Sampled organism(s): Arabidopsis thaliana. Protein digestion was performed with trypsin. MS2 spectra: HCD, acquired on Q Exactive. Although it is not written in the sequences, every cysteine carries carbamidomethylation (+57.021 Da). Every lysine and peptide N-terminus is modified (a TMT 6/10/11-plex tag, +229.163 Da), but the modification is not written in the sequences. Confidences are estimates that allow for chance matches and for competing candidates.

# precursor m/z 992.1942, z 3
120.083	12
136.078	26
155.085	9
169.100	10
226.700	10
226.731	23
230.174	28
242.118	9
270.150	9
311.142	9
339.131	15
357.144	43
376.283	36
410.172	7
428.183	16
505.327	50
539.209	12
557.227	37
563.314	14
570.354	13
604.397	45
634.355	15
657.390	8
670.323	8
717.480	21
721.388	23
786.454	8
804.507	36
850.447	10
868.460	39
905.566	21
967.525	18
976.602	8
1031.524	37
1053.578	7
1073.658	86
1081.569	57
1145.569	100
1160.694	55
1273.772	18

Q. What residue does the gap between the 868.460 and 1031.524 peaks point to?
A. The gap amounts to 163.064; the matching residue is tyrosine (Y) at residue mass 163.063.

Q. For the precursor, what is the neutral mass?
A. 2973.561 Da, where the mass equals 3 times (m/z − 1.00728).

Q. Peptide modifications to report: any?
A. Yes. Modification(s): oxidation on M1.

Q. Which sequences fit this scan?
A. M(+15.99)SVASFYNPGSDAEISPATSLVEK
Assignment confidence: near certain
Other candidates: none found

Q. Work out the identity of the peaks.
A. y1 +K at 376.28 | y2 +E at 505.33 | y3 +V at 604.40 | y4 +L at 717.48 | y6 +TS at 905.57 | y7 +A at 976.60 | y8 +P at 1073.66 | y9 +S at 1160.69 | y10 +I at 1273.77 | b3 +M(+15.99)SV at 563.31 | b4 +A at 634.36 | b5 +S at 721.39 | b6 +F at 868.46 | b7 +Y at 1031.52 | b8 +N at 1145.57 | b4-CH4SO at 570.35 | b5-CH4SO at 657.39 | b6-H2O at 850.45 | b7-CH4SO at 967.53 | b8-CH4SO at 1081.57 | int. PG at 155.09 | int. PA at 169.10 | int. PGS at 242.12 | int. PAT at 270.15 | int. FY at 311.14 | int. PGSD at 357.14 | int. PGSDA at 428.18 | int. PGSDAE at 557.23 | F immonium at 120.08 | Y immonium at 136.08 | cleaved tag at 230.17

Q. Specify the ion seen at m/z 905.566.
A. m/z 905.566 is assigned as y6, that is, the last 6 residues (TSLVEK), charge 1+.

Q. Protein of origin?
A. 1-aminocyclopropane-1-carboxylate oxidase 2 (ACO2, Q41931), residues 248 to 271 (not unique: other genes encoding it, 2).

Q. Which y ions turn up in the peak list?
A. y1, y2, y3, y4, y6, y7, y8, y9 and y10.